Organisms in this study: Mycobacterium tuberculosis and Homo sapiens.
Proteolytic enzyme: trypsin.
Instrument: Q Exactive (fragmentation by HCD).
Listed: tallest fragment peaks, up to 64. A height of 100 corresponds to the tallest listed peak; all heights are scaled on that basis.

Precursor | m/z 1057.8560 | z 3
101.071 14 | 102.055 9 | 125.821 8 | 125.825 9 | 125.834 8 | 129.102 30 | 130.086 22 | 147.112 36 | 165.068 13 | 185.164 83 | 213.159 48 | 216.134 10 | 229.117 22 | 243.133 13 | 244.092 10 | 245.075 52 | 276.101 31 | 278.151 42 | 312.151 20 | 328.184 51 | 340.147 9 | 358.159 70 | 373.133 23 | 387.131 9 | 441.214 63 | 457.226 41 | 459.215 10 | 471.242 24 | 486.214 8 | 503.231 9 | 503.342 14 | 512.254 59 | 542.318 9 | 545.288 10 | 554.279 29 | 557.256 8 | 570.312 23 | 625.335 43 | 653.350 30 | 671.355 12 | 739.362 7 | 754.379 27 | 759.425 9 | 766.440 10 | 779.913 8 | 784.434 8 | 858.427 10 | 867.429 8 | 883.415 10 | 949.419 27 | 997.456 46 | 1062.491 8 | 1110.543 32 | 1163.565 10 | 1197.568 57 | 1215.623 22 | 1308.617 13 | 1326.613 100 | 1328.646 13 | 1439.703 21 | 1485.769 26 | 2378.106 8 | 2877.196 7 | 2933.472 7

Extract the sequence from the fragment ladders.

Precursor: m/z 1057.8560; charge: 3+; neutral mass: 3170.546 Da.

The y series is read from the C-terminus and starts from water plus a proton (19.018):
y1 147.112: +128.094 = K
y2 278.151: +131.039 = M
y3 441.214: +163.063 = Y
y4 512.254: +71.040 = A
y5 625.335: +113.081 = L/I
y6 754.379: +129.044 = E
y7 883.415: +129.036 = E
y8 997.456: +114.041 = N
y9 1110.543: +113.087 = L/I
y10 1197.568: +87.025 = S
y11 1326.613: +129.045 = E
y12 1439.703: +113.090 = L/I
Subtract the last y ion from the whole peptide (MH+): 1731.85 = a stretch of undetermined residues

b series, read from the N-terminus, starting from a proton (1.007):
b2 213.159: +212.152 = a gap consistent with L/I + V
b3 328.184: +115.025 = D
b4 457.226: +129.042 = E
b5 570.312: +113.086 = L/I
b6 671.355: +101.043 = T
b7 784.434: +113.079 = L/I
b ion 1215.623: +431.189 = a stretch of undetermined residues

Joining the ladders at b 1215.623 and y 1439.703: 517.23 = a stretch of undetermined residues

What the steps support is [gap 212.152]DELTL[gap 431.189][gap 517.23]LESLNEELAYMK; they leave the rest open. Any L could be I.

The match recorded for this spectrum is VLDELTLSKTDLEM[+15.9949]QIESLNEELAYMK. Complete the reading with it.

212.152: VL, 212.152 by calculation
431.189: SKTD, 431.202 by calculation
517.23: LEM[+15.9949]Q, 517.221 by calculation
Peptide mass: 3170.561 Da (calculated).

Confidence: 99%
Peak labels: {"y1": 147.112, "y2": 278.151, "y3": 441.214, "y4": 512.254, "y5": 625.335, "y6": 754.379, "y7": 883.415, "y8": 997.456, "y9": 1110.543, "y10": 1197.568, "y11": 1326.613, "y12": 1439.703, "b2": 213.159, "b3": 328.184, "b4": 457.226, "b5": 570.312, "b6": 671.355, "b7": 784.434, "b11": 1215.623, "y1-H2O": 129.102, "y1-NH3": 130.086, "y11-H2O": 1308.617, "b6-H2O": 653.350, "b7-H2O": 766.440, "b15-NH3++": 858.427, "a2": 185.164, "a5": 542.318, "int SK": 216.134, "int LD": 229.117, "int EL": 243.133, "int NE": 244.092, "int DE": 245.075, "int M[+15.9949]Q": 276.101, "int LDE-H2O": 340.147, "int LDE": 358.159, "int NEE": 373.133, "int LDEL": 471.242, "int LNEE": 486.214, "immonium Q": 101.071, "immonium E": 102.055}